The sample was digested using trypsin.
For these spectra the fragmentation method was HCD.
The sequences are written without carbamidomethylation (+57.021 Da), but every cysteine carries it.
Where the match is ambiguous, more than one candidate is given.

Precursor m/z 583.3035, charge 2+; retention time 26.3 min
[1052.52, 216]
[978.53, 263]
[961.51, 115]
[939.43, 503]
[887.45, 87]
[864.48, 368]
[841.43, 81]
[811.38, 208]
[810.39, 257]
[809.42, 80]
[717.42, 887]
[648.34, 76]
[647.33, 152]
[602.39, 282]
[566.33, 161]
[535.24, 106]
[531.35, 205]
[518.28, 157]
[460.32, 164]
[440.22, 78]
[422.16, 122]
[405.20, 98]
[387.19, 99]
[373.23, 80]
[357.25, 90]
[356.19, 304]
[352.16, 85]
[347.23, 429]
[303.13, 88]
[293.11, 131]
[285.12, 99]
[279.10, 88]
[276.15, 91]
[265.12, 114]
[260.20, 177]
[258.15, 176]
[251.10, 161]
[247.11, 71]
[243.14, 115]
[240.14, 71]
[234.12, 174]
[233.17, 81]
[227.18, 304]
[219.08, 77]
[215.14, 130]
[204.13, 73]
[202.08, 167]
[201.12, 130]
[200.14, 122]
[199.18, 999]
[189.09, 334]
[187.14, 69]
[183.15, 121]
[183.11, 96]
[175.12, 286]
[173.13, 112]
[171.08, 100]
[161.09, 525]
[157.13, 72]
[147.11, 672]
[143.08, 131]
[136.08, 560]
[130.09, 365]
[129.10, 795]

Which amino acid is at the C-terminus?
Lysine [K].

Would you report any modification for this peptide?
No reportable modification.

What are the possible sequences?
LLEYELEEK - firm

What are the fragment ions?
129.10: y1-H2O, 130.09: y1-NH3, 136.08: imm. Y, 147.11: y1, 199.18: a2, 227.18: b2, 258.15: y2-H2O, 276.15: y2, 387.19: y3-H2O, 405.20: y3, 422.16: internal-EYE, 518.28: y4, 535.24: internal-LEYE, 647.33: y5, 810.39: y6, 939.43: y7, 1052.52: y8